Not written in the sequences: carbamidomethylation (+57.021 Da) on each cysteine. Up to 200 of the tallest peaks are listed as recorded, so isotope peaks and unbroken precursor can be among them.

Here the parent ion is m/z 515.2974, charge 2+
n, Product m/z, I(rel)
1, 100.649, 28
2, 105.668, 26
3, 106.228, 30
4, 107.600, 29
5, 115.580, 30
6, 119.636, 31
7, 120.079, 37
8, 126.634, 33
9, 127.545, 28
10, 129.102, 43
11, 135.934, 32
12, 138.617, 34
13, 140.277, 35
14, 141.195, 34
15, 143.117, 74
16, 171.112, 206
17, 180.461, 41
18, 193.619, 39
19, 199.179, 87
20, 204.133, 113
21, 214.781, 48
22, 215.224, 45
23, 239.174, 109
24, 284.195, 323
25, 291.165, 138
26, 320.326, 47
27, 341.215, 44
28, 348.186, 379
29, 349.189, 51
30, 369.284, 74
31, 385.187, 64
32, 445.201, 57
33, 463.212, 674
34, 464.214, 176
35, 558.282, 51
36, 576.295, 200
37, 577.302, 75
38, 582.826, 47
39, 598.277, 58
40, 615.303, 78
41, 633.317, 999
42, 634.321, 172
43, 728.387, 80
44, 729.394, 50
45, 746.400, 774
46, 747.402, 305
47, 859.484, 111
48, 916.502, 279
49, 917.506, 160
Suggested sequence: IGILGLN[+0.9840]GSGK (confidence 99%)
Mods: deamidation on N7; Elemental formula: C45H80N12O15; Theoretical neutral mass: 1028.5866 Da; Intensity explained: 84%; From protein: Energy-dependent translational throttle protein EttA (ettA, A5FFT5); Protein positions: 39-49; Species: Flavobacterium johnsoniae; Precursor neutral mass: 1028.580 Da
Peak identities: y2 +GK 204.133, y3 +S 291.165, y4 +G 348.186, y5 +N[+0.9840] 463.212, y6 +L 576.295, y7 +G 633.317, y8 +L 746.400, y9 +I 859.484, y10 +G 916.502, b2 +IG 171.112, b3 +I 284.195, y1-18 129.102, y5-18 445.201, y6-18 558.282, y7-18 615.303, y8-18 728.387, a2 143.117, int. GILG 341.215, y4 isotope 349.189, y5 isotope 464.214, y6 isotope 577.302, y7 isotope 634.321, y8-18 isotope 729.394, y8 isotope 747.402, y10 isotope 917.506

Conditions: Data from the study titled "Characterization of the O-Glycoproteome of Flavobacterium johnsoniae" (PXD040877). Taxonomy: Flavobacterium johnsoniae UW101. Recorded for this sample: strain: UW101; material: soluble fraction; extract: SDS-PAGE gel bands, trypsin digest. Digestion enzyme: trypsin. Measurements were performed with Orbitrap Fusion Lumos as the instrument.